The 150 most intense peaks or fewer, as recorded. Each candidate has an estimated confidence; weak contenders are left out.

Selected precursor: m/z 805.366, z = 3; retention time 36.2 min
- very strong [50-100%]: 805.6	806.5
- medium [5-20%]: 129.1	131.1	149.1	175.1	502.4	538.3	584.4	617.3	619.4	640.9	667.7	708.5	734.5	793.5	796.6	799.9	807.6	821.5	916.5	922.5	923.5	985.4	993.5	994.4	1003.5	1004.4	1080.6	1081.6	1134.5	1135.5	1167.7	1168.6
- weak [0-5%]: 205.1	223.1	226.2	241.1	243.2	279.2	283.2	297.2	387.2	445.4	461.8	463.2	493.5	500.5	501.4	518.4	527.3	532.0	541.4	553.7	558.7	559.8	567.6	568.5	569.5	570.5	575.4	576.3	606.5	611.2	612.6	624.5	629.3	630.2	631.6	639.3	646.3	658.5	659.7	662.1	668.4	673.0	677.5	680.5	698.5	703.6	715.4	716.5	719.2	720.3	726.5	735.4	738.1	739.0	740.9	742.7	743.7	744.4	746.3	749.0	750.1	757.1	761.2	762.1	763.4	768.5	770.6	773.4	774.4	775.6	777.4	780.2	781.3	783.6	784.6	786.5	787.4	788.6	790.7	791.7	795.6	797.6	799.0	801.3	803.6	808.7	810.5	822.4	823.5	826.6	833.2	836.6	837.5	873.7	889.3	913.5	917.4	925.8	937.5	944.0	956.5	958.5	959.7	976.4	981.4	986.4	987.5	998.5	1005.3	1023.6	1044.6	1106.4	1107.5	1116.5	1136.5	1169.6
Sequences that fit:
1. RDDIEDGDSMISSATSDTGSAKR (confidence 99%)
Mods: none | Chemical formula: C93H156N30O43S | Monoisotopic mass: 2413.0663 Da | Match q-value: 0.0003 | Source protein: Protein polybromo-1 (PBRM1, Q86U86) | Protein positions: 490-512 | Neutral mass: 2413.076 Da
Labelled peaks: b(10) 1134.5 | y(9) 922.5 | b(9) 1003.5 | y(12) 1167.7 | a(1) 129.1 | y(8) 821.5 | b(10) isotope 1135.5 | y(9) isotope 923.5 | y(11) 1080.6 | b(8) 916.5 | b(9) 2+ 502.4 | y(6) 619.4 | b(9)-H2O 985.4 | b(9) isotope 1004.4 | y(12) isotope 1168.6 | y(10) 993.5 | y(12) 2+ 584.4 | y(1) 175.1 | y(13) 2+ 640.9 | y(7) 734.5 | y(10) isotope 994.4 | y(8) isotope 822.4 | b(6) 744.4 | b(9)-H2O isotope 986.4 | b(11) 2+ 624.5 | b(3) 387.2 | b(5) 629.3 | y(5) 518.4 | b(8) isotope 917.4 | b(10)-H2O 1116.5 | y(15) 2+ 750.1

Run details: Sampled organism(s): Homo sapiens. Sample details: extract: on-bead tryptic digest of immunoprecipitate; method: Orbitrap Fusion. The protein sample was treated with trypsin for digestion. Fragment ions were generated by HCD. Expect fragment mass errors of up to 0.5 m/z.